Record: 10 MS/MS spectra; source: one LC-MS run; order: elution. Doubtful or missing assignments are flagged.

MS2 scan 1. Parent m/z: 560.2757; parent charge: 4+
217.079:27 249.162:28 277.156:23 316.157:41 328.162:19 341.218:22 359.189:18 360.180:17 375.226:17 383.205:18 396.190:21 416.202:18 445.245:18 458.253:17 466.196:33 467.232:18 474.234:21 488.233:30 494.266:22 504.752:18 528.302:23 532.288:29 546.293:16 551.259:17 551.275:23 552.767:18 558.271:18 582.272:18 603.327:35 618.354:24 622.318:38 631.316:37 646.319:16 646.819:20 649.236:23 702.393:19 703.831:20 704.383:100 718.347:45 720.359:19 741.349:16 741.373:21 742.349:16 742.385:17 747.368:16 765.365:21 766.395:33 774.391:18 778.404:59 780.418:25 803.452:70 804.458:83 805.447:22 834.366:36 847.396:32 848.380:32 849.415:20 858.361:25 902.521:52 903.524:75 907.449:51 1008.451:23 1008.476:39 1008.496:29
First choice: IGKPYSGEDPAYIESPYSHK, highly likely, 90%
PTMs: none; Mass error: +4.3 ppm
Peak assignments: 474.234 is b9²⁺ | 558.271 is b11²⁺ | 631.316 is y5 | 646.319 is y11²⁺ | 646.819 is y11²⁺+i | 703.831 is y12²⁺ | 718.347 is y6 | 847.396 is y7

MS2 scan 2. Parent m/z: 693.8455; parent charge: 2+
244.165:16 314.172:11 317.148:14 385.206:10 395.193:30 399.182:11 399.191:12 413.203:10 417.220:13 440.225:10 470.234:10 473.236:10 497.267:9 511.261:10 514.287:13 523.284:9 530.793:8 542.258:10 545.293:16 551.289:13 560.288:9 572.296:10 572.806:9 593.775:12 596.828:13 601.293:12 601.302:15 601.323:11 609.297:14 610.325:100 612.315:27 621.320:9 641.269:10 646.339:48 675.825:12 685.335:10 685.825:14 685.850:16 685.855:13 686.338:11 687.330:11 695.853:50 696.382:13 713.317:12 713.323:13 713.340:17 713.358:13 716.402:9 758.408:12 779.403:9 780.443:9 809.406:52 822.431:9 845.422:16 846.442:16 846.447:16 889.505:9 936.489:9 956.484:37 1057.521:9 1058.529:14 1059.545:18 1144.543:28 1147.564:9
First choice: ELSTFYTSVDPK, almost certain, 99%
PTMs: none; Mass error: +3.6 ppm
Peak assignments: 244.165 is y2 | 413.203 is b4-H2O | 470.234 is y8-NH3²⁺ | 545.293 is y5 | 646.339 is y6 | 685.335 is precursor-NH3²⁺ | 809.406 is y7 | 956.484 is y8 | 1057.521 is y9 | 1144.543 is y10

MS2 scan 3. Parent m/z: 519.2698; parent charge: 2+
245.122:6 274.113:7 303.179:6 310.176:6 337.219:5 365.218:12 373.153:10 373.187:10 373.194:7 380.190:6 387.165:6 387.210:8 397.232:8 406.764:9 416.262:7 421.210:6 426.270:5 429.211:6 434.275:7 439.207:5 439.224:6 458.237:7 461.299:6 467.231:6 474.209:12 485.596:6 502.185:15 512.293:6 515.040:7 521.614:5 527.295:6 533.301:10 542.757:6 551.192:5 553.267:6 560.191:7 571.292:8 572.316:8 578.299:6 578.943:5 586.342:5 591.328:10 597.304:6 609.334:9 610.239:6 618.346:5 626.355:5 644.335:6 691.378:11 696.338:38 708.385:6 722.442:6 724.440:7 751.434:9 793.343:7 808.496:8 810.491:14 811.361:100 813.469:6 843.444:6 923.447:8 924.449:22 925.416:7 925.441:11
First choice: LIDWAEYK, almost certain, 99%
PTMs: none; Mass error: +2.0 ppm
Peak assignments: 310.176 is y2 | 373.153 is int DWA | 387.165 is int WAE | 421.210 is y3-H2O | 439.224 is y3 | 696.338 is y5 | 793.343 is y6-H2O | 811.361 is y6 | 924.449 is y7

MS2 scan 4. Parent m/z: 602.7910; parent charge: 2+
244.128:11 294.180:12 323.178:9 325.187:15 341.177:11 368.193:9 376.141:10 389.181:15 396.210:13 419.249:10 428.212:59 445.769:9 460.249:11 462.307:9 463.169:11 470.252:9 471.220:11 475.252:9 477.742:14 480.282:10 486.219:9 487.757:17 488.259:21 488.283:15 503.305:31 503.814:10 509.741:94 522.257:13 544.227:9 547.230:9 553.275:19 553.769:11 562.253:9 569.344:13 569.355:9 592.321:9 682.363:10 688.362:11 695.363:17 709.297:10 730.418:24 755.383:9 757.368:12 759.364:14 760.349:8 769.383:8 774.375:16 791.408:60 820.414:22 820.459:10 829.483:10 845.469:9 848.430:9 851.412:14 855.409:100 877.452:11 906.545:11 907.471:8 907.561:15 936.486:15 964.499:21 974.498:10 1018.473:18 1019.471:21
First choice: SVYPM[Oxidation]MSVFK, about even, 50%; or SVYPMM[Oxidation]SVFK, about even, 40%
The site of the modification is ambiguous.
Peak assignments (first sequence): 294.180 is y2 | 396.210 is y7-CH4SO²⁺ | 428.212 is y7²⁺ | 463.169 is int PM[Oxidation]MS | 477.742 is y8-CH4SO²⁺ | 480.282 is y4 | 509.741 is y8²⁺ | 791.408 is y7-CH4SO | 855.409 is y7 | 1018.473 is y8 | 1019.471 is y8+i

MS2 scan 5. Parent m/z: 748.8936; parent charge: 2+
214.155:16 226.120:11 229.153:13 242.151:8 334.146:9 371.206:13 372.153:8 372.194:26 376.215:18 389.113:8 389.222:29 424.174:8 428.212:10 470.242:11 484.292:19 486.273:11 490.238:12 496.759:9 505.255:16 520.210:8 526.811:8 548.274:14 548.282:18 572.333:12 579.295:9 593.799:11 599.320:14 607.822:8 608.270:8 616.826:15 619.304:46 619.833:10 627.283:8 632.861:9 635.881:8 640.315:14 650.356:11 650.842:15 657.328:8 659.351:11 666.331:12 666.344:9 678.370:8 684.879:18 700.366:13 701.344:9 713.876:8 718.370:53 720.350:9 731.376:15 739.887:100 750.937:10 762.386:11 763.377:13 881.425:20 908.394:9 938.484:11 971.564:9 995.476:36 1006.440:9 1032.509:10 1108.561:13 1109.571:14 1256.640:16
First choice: QLFLNYVNEQTK, almost certain, 99%
PTMs: none; Mass error: +3.7 ppm
Peak assignments: 214.155 is a2 | 242.151 is b2 | 371.206 is b3-H2O | 372.153 is int NEQ | 372.194 is b3-NH3 | 376.215 is y3 | 389.222 is b3 | 484.292 is b4-H2O | 505.255 is y4 | 599.320 is b5-NH3 | 619.304 is y5 | 700.366 is y6-H2O | 701.344 is y6-NH3 | 718.370 is y6 | 739.887 is precursor-H2O²⁺ | 762.386 is b6-NH3 | 881.425 is y7 | 995.476 is y8 | 1108.561 is y9 | 1109.571 is y9+i

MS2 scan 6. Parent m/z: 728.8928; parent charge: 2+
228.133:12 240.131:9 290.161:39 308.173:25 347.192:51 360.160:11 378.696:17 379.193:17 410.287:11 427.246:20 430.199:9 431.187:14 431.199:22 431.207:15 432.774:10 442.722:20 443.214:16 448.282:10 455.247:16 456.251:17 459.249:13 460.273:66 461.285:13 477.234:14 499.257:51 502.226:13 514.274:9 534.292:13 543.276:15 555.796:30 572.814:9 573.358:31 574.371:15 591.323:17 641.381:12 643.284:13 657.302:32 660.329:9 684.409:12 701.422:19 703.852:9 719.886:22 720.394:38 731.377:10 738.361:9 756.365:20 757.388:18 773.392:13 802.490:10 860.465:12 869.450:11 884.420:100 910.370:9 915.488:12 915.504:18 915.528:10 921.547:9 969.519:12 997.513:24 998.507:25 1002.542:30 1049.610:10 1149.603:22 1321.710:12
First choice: HGLFSDVQILAEK, about even, 50%; or HGLFSDVQIIAEK, about even, 50%
The sequence fits with Ile and with Leu.
Peak assignments (first sequence): 228.133 is int VQ | 290.161 is b3-H2O | 308.173 is b3 | 347.192 is y3 | 427.246 is a4 | 442.722 is b8²⁺ | 455.247 is b4 | 460.273 is y4 | 499.257 is b9²⁺ | 555.796 is b10²⁺ | 573.358 is y5 | 591.323 is b11²⁺ | 657.302 is b6 | 701.422 is y6 | 719.886 is precursor-H2O²⁺ | 720.394 is precursor-NH3²⁺ | 738.361 is b7-H2O | 756.365 is b7 | 884.420 is b8 | 915.504 is y8 | 997.513 is b9 | 1002.542 is y9 | 1149.603 is y10

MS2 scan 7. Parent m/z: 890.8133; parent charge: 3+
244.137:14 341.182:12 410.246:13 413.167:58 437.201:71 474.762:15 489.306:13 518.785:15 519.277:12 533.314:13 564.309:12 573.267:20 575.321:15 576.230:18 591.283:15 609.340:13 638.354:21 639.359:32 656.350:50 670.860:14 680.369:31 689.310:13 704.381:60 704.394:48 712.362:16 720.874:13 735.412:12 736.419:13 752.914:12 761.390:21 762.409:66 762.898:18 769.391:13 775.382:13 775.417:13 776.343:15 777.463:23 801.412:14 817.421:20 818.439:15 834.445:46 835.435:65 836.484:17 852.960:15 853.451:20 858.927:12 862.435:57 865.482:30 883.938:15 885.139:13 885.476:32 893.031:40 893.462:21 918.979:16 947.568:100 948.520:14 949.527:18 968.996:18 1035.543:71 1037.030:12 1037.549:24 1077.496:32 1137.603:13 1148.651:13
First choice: VAVQSLHVIPGEEYLSLMNTDVKK, almost certain, 99%
PTMs: none; Mass error: +3.1 ppm
Peak assignments: 413.167 is int PGEE | 474.762 is y8²⁺ | 489.306 is y4 | 576.230 is int PGEEY | 656.350 is y11²⁺ | 680.369 is b13²⁺ | 689.310 is int PGEEYL | 704.394 is y6 | 712.362 is y12-NH3²⁺ | 720.874 is y12²⁺ | 735.412 is b7 | 817.421 is y7-H2O | 818.439 is b15²⁺ | 835.435 is y7 | 852.960 is b16-H2O²⁺ | 853.451 is b16-NH3²⁺ | 862.435 is y15²⁺ | 885.139 is precursor-NH3³⁺ | 885.476 is precursor-NH3³⁺+i | 918.979 is y16²⁺ | 947.568 is b9 | 948.520 is y8 | 1035.543 is y9 | 1037.030 is y18²⁺ | 1148.651 is y10

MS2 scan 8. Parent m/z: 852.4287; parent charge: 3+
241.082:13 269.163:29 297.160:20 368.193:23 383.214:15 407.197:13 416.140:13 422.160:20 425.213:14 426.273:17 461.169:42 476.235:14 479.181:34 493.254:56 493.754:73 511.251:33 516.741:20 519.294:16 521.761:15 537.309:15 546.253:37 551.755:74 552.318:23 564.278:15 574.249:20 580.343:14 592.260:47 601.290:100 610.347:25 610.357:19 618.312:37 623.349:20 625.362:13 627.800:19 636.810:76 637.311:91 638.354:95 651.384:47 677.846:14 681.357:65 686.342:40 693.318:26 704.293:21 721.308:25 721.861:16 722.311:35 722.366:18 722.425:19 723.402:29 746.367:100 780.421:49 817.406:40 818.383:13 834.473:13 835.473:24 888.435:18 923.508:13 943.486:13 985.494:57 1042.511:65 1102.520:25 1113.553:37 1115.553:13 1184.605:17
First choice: EEYGIEPAAAAVAVAAGPAAGAAAAEEK, almost certain, 99%
PTMs: none; Mass error: +3.6 ppm; From protein: Large ribosomal subunit protein bL12 (rplL, A0A076IUH2); Organism: Phocaeicola dorei
Peak assignments: 241.082 is b2-H2O | 368.193 is int PAAGA | 422.160 is b3 | 461.169 is b4-H2O | 476.235 is y4 | 479.181 is b4 | 493.254 is y11²⁺ | 521.761 is y12²⁺ | 574.249 is b5-H2O | 592.260 is b5 | 601.290 is y6-NH3 | 618.312 is y6 | 677.846 is y16²⁺ | 721.308 is b6 | 746.367 is y8 | 817.406 is y9 | 888.435 is y10 | 985.494 is y11 | 1042.511 is y12 | 1102.520 is b11 | 1113.553 is y13 | 1184.605 is y14

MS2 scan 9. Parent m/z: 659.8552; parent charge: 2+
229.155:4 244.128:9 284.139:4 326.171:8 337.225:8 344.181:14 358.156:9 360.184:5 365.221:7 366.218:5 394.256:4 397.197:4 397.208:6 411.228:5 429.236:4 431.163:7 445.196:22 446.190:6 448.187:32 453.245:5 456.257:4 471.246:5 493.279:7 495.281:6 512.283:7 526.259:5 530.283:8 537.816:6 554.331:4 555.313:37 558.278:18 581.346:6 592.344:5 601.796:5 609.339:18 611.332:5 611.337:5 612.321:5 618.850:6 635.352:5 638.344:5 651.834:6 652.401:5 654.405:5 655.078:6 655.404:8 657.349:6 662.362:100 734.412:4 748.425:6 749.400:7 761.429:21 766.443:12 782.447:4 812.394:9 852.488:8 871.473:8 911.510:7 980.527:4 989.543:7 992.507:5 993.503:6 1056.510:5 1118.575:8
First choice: SIEDLVPNYLR, almost certain, 99%
PTMs: none; Mass error: +2.3 ppm
Peak assignments: 445.196 is b4 | 471.246 is int IEDL | 495.281 is y8²⁺ | 530.283 is a5 | 558.278 is b5 | 657.349 is b6 | 662.362 is y5 | 761.429 is y6 | 989.543 is y8 | 1118.575 is y9

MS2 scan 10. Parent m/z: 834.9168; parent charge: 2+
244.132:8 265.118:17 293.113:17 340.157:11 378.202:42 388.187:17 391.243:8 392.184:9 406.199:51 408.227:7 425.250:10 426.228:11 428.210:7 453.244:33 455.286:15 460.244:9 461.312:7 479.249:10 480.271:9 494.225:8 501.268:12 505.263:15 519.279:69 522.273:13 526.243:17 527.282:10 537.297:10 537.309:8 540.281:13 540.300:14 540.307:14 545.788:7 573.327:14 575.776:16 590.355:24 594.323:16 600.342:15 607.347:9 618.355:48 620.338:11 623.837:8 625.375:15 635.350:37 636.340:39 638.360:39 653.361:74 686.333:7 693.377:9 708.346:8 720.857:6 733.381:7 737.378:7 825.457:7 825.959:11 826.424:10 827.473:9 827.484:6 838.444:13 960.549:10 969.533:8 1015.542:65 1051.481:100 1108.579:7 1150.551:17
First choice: EYILVPEMTVTMDK, highly likely, 90%
PTMs: none; Mass error: +2.4 ppm
Peak assignments: 244.132 is y2-H2O | 265.118 is a2 | 293.113 is b2 | 378.202 is a3 | 388.187 is b3-H2O | 406.199 is b3 | 494.225 is y4 | 501.268 is b4-H2O | 519.279 is b4 | 526.243 is y9²⁺ | 575.776 is y10²⁺ | 590.355 is a5 | 600.342 is b5-H2O | 618.355 is b5 | 826.424 is b7-H2O | 1051.481 is y9 | 1150.551 is y10

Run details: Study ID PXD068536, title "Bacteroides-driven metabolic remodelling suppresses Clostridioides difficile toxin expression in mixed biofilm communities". Origin (species): Phocaeicola dorei CL02T00C15. The sample: strain: CL02T00C15; medium: SAB+ broth. The protease here was trypsin. Mass spectrometer: timsTOF Pro.